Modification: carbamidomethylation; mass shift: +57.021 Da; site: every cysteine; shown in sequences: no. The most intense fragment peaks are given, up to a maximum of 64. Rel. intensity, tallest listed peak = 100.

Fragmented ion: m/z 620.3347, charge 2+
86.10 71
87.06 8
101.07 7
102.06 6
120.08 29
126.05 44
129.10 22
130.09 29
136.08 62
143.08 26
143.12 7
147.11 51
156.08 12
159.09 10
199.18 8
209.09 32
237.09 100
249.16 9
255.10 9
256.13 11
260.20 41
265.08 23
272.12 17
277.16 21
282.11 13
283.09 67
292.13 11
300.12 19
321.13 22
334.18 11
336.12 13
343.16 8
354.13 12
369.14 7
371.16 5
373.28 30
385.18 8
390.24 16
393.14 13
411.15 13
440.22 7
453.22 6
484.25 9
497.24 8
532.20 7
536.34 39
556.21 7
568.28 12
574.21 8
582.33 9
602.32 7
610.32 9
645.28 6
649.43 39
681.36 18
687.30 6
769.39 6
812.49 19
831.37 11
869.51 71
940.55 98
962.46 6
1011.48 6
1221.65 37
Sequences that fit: no peptide assigned
Measured neutral mass: 1238.655 Da

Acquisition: This sample is of Flavobacterium johnsoniae origin. The sample: strain: CJ1827 (streptomycin-resistant derivative of ATCC 17061); material: cell lysate; medium: Casitone Yeast Extract (CYE); extract: anti-GFP co-immunoprecipitation after DSSO cross-linking. Digestion: trypsin. Acquisition was done on Q Exactive Plus. Processing: isotope clusters collapsed and converted to charge 1; other peaks left as measured.